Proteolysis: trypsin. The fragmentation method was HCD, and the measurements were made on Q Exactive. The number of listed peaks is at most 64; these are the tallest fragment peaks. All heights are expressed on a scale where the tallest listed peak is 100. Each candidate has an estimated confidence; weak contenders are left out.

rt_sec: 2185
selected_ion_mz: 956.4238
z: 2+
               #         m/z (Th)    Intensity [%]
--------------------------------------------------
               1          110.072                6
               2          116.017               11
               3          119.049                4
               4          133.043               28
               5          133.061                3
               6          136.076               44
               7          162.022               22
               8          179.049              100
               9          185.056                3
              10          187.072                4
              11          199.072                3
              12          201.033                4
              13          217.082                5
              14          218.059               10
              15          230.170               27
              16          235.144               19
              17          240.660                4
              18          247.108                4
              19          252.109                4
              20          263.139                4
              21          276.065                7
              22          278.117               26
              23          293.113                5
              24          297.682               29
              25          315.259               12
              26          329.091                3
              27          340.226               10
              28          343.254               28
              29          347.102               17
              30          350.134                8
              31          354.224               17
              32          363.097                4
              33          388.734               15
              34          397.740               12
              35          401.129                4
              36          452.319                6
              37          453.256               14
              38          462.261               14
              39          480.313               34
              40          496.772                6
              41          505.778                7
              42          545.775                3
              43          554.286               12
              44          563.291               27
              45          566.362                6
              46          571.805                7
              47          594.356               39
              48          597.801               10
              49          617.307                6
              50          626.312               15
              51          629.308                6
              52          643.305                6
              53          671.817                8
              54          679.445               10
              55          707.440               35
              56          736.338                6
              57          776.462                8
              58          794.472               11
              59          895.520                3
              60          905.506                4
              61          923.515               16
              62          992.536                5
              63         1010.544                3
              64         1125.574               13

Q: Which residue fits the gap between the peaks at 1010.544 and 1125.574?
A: Delta = 115.030; match: aspartate (D) (residue mass 115.027).

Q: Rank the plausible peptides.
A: (+229.16)-IHNLSESDC(+57.02)GEYVC(+57.02) (confidence 99%)

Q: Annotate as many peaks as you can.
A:
110.07,immonium H
133.04,immonium C(cam)
136.08,immonium Y
179.05,y1
187.07,int. GE
199.07,int. SE-H2O
217.08,int. SE
218.06,int. C(+57.02)G
230.17,whole tag
235.14,int. YV-CO
252.11,int. HN
263.14,int. YV
276.07,int. DC(+57.02)
278.12,y2
293.11,int. EY
315.26,a1
329.09,int. C(+57.02)GE-H2O
343.25,b1
347.10,int. C(+57.02)GE
350.13,int. GEY
363.10,int. SDC(+57.02)
452.32,a2
480.31,b2
496.77,b7-H2O++
505.78,b7++
554.29,b8-H2O++
563.29,b8++
566.36,a3
594.36,b3
643.31,b9++
671.82,b10++
679.45,a4
707.44,b4
736.34,b11++
776.46,b5-H2O
794.47,b5
895.52,a6
905.51,b6-H2O
923.52,b6
992.54,b7-H2O
1010.54,b7
1125.57,b8

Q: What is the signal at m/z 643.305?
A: m/z 643.305: b9++, the first 9 residues (IHNLSESDC), charge 2+.

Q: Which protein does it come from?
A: Titin (Ttn, A2ASS6), residues 34567 to 34580.

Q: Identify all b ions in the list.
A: b1, b2, b3, b4, b5, b6, b7, b8, b9, b10 and b11.

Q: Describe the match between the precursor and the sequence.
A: Calculated m/z: 956.4244; error: -0.6 ppm.